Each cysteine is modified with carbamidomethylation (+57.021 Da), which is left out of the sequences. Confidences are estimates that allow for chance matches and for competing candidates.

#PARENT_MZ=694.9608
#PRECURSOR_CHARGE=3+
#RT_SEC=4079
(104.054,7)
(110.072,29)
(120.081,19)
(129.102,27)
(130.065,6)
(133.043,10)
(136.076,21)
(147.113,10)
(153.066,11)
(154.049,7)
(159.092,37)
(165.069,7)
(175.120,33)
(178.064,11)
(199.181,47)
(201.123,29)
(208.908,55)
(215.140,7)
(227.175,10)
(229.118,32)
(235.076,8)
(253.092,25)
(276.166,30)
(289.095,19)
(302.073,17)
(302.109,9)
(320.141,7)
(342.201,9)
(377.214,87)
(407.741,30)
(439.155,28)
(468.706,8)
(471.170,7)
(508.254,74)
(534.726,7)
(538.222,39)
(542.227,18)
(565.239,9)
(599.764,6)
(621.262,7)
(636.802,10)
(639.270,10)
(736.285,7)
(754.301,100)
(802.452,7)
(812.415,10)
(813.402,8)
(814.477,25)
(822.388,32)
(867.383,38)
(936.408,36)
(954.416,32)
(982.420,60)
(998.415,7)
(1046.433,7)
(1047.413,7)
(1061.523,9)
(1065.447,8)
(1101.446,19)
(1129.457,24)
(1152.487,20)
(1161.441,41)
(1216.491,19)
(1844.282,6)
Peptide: HDGEVTDLSM[+15.9949]CQWMTTR - 99%
PTMs: oxidation on M10 | Matched intensity: 67% | Bond coverage: 13 of 16
Peak annotations: 104.054 Imm-M; 110.072 Imm-H; 133.043 Imm-C(cam); 159.092 Imm-W; 175.120 y_1; 201.123 internal-VT; 229.118 internal-EV; 235.076 internal-SM[+15.9949]; 253.092 b_2; 276.166 y_2; 289.095 internal-CQ; 320.141 b_6^2; 377.214 y_3; 439.155 b_4; 468.706 b_9-H2O^2; 508.254 y_4; 538.222 b_5; 542.227 b_10-H2O^2; 565.239 y_8^2; 621.262 b_6-H2O; 639.270 b_6; 736.285 b_7-H2O; 754.301 b_7; 822.388 y_6; 867.383 b_8; 936.408 b_9-H2O; 954.416 b_9; 982.420 y_7; 1101.446 b_10; 1129.457 y_8; 1152.487 y_9-CH4SO; 1216.491 y_9

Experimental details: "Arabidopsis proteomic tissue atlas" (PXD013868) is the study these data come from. Organism: Arabidopsis thaliana. Experimental condition: strain: Columbia-0; genotype: wild type. The digestion used trypsin. The instrument in this experiment was Q Exactive HF; ions were fragmented by HCD.